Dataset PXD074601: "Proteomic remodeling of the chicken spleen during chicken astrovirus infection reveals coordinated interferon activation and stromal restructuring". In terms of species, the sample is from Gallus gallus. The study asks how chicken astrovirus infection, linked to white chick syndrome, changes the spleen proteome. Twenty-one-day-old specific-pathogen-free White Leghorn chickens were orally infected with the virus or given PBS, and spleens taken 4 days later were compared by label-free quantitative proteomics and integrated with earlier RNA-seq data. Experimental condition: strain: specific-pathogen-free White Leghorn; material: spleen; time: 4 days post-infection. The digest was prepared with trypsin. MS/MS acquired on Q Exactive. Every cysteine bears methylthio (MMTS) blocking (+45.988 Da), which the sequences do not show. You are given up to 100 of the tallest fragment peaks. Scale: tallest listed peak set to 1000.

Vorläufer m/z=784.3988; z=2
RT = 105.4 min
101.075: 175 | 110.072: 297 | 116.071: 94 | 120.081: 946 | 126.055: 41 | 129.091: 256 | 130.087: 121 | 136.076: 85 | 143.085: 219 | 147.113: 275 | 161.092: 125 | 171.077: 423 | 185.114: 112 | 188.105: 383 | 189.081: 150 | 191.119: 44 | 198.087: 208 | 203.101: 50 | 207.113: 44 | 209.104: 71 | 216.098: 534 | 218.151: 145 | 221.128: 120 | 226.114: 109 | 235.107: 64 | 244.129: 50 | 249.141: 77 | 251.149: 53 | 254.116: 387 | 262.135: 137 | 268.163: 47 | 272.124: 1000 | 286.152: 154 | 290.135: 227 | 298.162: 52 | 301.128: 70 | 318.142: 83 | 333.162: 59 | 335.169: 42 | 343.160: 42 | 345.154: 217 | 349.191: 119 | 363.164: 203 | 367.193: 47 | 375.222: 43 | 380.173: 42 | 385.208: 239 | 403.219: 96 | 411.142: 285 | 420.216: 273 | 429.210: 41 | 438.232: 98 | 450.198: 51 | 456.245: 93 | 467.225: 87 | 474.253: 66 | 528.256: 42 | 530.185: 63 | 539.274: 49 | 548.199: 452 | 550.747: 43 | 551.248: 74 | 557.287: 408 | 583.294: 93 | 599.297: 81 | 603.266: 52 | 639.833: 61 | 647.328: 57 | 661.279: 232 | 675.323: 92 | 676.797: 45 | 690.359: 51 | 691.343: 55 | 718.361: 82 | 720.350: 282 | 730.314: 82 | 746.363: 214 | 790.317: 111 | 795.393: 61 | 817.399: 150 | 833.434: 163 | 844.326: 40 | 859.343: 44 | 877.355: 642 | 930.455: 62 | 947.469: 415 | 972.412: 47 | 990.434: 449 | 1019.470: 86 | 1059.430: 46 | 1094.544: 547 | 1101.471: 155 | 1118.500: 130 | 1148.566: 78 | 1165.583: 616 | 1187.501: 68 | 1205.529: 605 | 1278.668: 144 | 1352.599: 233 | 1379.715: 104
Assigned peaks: 147.113 -> y1 +K, 218.151 -> y2 +A, 349.191 -> y3 +M, 557.287 -> y5 +HA, 720.350 -> y6 +Y, 833.434 -> y7 +L, 947.469 -> y8 +N, 1094.544 -> y9 +F, 1165.583 -> y10 +A, 583.294 -> y10++, 1278.668 -> y11 +L, 639.833 -> y11++, 1379.715 -> y12 +T, 690.359 -> y12++, 290.135 -> b3 +STT, 403.219 -> b4 +L, 474.253 -> b5 +A, 1148.566 -> b10, 130.087 -> y1-NH3, 930.455 -> y8-NH3, 171.077 -> b2-H2O, 272.124 -> b3-H2O, 385.208 -> b4-H2O, 456.245 -> b5-H2O, 161.092 -> a2, 375.222 -> a4, 203.101 -> internal TT, 209.104 -> internal HA, 301.128 -> internal YH, 528.256 -> internal NLYH, 110.072 -> H immonium, 120.081 -> F immonium, 136.076 -> Y immonium
Peptide candidates:
1. STTLAFNLYHAMAK	secure, 99%
Calculated monoisotopic mass: 1566.7864 Da
Mass error: -2.2 ppm
Share of listed intensity explained: 44%
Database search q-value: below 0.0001
Protein match: Serpin H1 (SERPINH1, P13731)
Residues: 34-47
Taxon: Gallus gallus
Precursor neutral mass: 1566.783 Da
Residues whose order the peaks leave open: S1-T2
Further peaks fit a co-eluting peptide: NTFSQLSELHCDK (2+, m/z 784.34): 216.098 -> b2, 363.164 -> b3, 450.198 -> b4, 548.199 -> y4, 661.279 -> y5, 691.343 -> b6, 790.317 -> y6, 877.355 -> y7, 990.434 -> y8, 1118.500 -> y9, 1205.529 -> y10, 1352.599 -> y11